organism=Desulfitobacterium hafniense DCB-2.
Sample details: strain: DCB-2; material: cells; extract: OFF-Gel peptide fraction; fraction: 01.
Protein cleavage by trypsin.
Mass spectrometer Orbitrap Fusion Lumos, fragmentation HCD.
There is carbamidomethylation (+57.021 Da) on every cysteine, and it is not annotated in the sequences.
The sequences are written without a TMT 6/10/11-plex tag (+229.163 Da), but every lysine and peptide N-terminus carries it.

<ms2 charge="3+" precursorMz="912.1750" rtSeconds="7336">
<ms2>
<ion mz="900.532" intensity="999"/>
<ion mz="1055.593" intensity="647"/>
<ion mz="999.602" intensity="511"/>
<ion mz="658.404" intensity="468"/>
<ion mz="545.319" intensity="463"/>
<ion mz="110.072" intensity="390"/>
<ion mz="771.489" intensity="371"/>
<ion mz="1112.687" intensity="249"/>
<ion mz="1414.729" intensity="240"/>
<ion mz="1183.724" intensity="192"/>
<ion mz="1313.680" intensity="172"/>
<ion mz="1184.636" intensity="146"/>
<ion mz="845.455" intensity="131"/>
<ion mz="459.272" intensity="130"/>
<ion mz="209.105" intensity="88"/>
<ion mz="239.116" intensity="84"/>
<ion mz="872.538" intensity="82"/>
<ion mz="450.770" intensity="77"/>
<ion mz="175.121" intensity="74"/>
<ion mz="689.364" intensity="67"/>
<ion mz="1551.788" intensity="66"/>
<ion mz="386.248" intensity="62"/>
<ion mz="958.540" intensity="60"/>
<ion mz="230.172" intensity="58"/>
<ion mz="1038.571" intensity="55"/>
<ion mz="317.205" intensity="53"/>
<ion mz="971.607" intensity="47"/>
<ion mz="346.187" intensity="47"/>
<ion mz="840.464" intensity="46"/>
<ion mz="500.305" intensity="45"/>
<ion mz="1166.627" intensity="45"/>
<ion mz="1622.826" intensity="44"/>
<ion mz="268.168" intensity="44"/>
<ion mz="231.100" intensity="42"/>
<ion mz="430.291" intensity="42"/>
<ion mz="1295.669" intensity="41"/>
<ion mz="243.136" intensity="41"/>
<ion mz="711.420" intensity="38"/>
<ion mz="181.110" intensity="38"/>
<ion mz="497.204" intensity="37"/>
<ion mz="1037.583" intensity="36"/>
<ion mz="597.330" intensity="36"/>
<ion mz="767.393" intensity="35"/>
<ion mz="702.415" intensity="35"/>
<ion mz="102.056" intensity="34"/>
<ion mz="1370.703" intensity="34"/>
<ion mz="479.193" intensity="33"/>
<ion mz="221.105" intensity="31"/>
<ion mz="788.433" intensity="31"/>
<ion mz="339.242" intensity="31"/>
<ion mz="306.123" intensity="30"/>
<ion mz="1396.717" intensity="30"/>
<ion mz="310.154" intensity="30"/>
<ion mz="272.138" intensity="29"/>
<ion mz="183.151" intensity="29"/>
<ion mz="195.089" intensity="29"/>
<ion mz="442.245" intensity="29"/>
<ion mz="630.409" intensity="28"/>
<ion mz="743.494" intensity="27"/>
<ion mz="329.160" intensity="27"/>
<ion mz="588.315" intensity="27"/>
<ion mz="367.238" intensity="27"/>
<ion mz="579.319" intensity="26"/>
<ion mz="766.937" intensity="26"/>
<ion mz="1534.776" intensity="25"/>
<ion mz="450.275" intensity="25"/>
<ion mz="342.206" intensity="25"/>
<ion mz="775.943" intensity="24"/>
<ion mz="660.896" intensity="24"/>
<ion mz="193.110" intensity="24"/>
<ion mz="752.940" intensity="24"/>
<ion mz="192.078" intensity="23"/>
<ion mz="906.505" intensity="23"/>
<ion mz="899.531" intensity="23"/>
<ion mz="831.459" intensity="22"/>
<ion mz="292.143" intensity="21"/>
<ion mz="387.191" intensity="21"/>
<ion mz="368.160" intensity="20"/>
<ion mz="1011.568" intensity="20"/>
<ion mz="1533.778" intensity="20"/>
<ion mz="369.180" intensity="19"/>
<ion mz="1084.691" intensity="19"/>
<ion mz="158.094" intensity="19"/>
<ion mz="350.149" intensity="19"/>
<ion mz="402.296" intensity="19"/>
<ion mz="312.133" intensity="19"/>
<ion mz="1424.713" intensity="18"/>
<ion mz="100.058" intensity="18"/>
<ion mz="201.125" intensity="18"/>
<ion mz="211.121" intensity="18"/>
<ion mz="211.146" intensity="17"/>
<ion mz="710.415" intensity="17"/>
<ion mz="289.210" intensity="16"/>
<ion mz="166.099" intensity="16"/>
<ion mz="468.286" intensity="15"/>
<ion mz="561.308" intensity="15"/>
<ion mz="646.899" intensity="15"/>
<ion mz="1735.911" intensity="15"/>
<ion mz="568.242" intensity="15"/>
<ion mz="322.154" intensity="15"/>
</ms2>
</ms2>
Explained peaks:
900.532: b6
1055.593: y10
999.602: b7
658.404: b4
545.319: b3
110.072: immonium H
771.489: b5
1112.687: b8
1414.729: y13
1183.724: b9
1313.680: y12
1184.636: y11
845.455: y8
459.272: y4
209.105: internal AH
239.116: internal HT
872.538: a6
175.121: y1
689.364: y6
1551.788: y14
958.540: y9
230.172: whole tag
1038.571: y10-NH3
317.205: b1
971.607: a7
346.187: y3
840.464: b13++
1166.627: y11-H2O
1622.826: y15
268.168: internal PLG
231.100: internal TE
430.291: b2
1295.669: y12-H2O
243.136: internal LE
711.420: b11++
181.110: internal AH-CO
497.204: internal HTEE
1037.583: y10-H2O
597.330: internal PLGVTE
767.393: y14-H2O++
702.415: b11-H2O++
102.056: immonium E
221.105: internal HT-H2O
788.433: y7
1396.717: y13-H2O
310.154: internal AHT
272.138: y2-NH3
183.151: internal PL-CO
442.245: y4-NH3
630.409: a4
743.494: a5
329.160: y3-NH3
588.315: y5
367.238: internal PLGV
766.937: b12-H2O++
1534.776: y14-NH3
342.206: internal LDI
775.943: b12++
660.896: b10++
906.505: prec-NH3+++
831.459: b13-H2O++
292.143: internal AHT-H2O
387.191: internal GVTE
368.160: internal HTE
1533.778: y14-H2O
1084.691: a8
158.094: y1-NH3
350.149: internal HTE-H2O
402.296: a2
201.125: internal VT
211.121: internal HT-CO
211.146: internal PL
289.210: a1
468.286: internal PLGVT
1735.911: y16
Possible sequences:
1. SLDILEVLAHTEEPLGVTEIGNR [99%]
Calculated monoisotopic mass: 2733.4752 Da
Mass error: +10.2 ppm
Bonds covered: 21 of 22
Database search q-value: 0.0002
Residues the ladder does not order: G21-N22